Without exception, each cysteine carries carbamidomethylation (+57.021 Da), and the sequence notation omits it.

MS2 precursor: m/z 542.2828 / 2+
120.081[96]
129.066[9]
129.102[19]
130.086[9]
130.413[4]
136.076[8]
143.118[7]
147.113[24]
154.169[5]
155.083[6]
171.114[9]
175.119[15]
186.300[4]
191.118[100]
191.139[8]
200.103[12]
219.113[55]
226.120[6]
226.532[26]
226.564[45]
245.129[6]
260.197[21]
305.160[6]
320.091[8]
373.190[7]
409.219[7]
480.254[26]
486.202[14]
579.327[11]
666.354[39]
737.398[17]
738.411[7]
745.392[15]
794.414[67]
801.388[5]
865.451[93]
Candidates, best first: {"AFAGASVASFR": 0.99}
Mods: none
Formula: C49H74N14O14
Calculated mass: 1082.5509 Da
Mass error: +0.1 ppm
Backbone bonds with an ion: 8 of 10
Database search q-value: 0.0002
Protein match: phosphatidylserine decarboxylase (FOMPIDRAFT_140862, S8F1Y4)
Protein positions: 186-196
Order not shown by the fragments: A1-F2, S9-F10
Matched peaks: 191.118 a2, 120.081 immonium F, 865.451 y9, 794.414 y8, 219.113 b2, 666.354 y6, 480.254 y4, 737.398 y7, 175.119 y1, 200.103 internal AGA, 579.327 y5, 171.114 internal VA, 129.066 internal AG, 409.219 y3, 143.118 internal VA-CO, 305.160 y2-NH3

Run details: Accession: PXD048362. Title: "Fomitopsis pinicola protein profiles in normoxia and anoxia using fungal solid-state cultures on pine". Biological source: Fomitopsis pinicola. Protease for the digest: trypsin. The mass spectrometer used for acquisition was Orbitrap Exploris 480.